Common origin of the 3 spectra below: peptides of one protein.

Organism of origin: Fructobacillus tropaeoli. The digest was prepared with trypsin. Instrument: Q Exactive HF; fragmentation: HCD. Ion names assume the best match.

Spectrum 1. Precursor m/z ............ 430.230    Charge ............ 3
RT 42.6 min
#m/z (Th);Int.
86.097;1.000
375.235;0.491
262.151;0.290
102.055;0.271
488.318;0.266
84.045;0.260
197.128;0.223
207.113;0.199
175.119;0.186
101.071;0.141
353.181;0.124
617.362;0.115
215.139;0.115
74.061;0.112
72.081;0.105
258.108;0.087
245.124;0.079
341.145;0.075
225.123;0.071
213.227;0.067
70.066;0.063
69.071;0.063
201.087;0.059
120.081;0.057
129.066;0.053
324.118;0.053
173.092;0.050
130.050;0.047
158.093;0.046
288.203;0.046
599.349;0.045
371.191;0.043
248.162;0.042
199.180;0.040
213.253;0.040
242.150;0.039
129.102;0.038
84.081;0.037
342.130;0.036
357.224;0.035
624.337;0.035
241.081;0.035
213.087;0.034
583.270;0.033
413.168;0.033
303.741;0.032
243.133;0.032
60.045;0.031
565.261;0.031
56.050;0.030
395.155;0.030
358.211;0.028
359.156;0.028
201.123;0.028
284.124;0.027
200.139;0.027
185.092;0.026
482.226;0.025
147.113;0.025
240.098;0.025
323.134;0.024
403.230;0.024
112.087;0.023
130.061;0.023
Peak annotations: 175.119 y1 +R, 262.151 y2 +S, 375.235 y3 +L, 488.318 y4 +I, 617.362 y5 +E, 243.133 b2 +EI, 371.191 b3 +Q, 158.093 y1-NH3, 245.124 y2-NH3, 357.224 y3-H2O, 358.211 y3-NH3, 599.349 y5-H2O, 225.123 b2-H2O, 353.181 b3-H2O, 482.226 b4-H2O, 583.270 b5-H2O, 102.055 a1, 215.139 a2, 173.092 internal TA, 201.087 internal AE, 201.123 internal LS, 240.098 internal QE-H2O, 242.150 internal IQ, 258.108 internal QE, 341.145 internal QET-H2O, 359.156 internal QET, 60.045 immonium S, 74.061 immonium T, 84.045 immonium E-H2O, 86.097 immonium L/I, 101.071 immonium Q, 112.087 immonium R-NH3
Top candidate: EIQETAEILSR
Certainty: almost certain, 99%

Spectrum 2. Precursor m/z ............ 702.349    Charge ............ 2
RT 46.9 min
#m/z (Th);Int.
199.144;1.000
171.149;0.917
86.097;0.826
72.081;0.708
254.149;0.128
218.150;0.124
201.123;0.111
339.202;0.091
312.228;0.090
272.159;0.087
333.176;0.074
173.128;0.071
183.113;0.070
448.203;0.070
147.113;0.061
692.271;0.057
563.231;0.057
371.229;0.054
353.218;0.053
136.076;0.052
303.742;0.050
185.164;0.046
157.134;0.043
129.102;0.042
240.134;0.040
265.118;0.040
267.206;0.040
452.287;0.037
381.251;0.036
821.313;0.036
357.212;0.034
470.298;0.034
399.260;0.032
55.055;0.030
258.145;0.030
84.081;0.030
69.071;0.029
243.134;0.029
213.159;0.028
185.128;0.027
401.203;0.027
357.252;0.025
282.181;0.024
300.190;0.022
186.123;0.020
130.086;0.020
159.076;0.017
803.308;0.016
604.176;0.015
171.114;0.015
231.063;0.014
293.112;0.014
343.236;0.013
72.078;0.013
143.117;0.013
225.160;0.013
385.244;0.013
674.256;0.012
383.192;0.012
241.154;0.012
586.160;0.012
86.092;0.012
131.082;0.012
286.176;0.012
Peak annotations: 147.113 y1 +K, 218.150 y2 +A, 333.176 y3 +D, 448.203 y4 +D, 563.231 y5 +D, 692.271 y6 +E, 821.313 y7 +E, 199.144 b2 +VV, 312.228 b3 +I, 399.260 b4 +S, 470.298 b5 +A, 129.102 y1-H2O, 130.086 y1-NH3, 201.123 y2-NH3, 674.256 y6-H2O, 803.308 y7-H2O, 381.251 b4-H2O, 452.287 b5-H2O, 171.149 a2, 131.082 internal SA-CO, 157.134 internal AI-CO, 159.076 internal SA, 185.128 internal AI, 185.164 internal VI-CO, 213.159 internal VI, 231.063 internal DD, 243.134 internal IE, 254.149 internal ISA-H2O, 272.159 internal ISA, 282.181 internal VIS-H2O, 300.190 internal VIS, 371.229 internal VISA, 385.244 internal ISAI, 401.203 internal SAIE, 72.081 immonium V, 84.081 immonium K-NH3, 86.097 immonium L/I
Top candidate: VVISAIEEDDDAK
Certainty: almost certain, 99%

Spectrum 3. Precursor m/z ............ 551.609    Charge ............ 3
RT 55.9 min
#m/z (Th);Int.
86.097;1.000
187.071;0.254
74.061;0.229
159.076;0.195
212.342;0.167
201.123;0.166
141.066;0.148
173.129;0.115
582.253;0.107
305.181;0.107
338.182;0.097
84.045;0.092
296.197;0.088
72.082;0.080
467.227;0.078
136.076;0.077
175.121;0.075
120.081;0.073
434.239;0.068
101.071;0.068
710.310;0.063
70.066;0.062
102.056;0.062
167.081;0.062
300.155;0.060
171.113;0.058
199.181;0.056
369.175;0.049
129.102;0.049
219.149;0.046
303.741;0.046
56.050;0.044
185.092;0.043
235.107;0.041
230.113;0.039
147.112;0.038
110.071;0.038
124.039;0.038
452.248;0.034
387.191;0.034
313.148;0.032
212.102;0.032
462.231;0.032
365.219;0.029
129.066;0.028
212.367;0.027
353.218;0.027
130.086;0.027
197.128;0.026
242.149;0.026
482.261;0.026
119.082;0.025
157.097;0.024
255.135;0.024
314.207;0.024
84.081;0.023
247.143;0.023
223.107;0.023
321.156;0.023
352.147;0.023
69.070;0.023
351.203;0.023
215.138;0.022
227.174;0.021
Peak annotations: 175.121 y1 +R, 338.182 y2 +Y, 467.227 y3 +E, 582.253 y4 +D, 710.310 y5 +Q, 187.071 b2 +GE, 300.155 b3 +L, 387.191 b4 +S, 321.156 y2-NH3, 369.175 b4-H2O, 482.261 b5-H2O, 159.076 a2, 129.066 internal GA, 171.113 internal IG, 173.129 internal LS-CO, 199.181 internal LI-CO, 201.123 internal LS, 212.102 internal TQ-H2O, 227.174 internal LI, 230.113 internal TQ, 242.149 internal IGA, 296.197 internal LSL-H2O, 314.207 internal LSL, 74.061 immonium T, 84.045 immonium E-H2O, 86.097 immonium L/I, 101.071 immonium Q, 102.056 immonium E, 136.076 immonium Y
Top candidate: GELSLIGATTQDEYR
Certainty: almost certain, 99%

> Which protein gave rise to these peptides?
ATP-binding subunit ClpA (ClpA) (FTRO_0080070, A0A3F3H4L1).

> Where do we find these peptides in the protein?
EIQETAEILSR (112-122), GELSLIGATTQDEYR (234-248), VVISAIEEDDDAK (701-713).

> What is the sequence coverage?
5% (39 of 720 residues).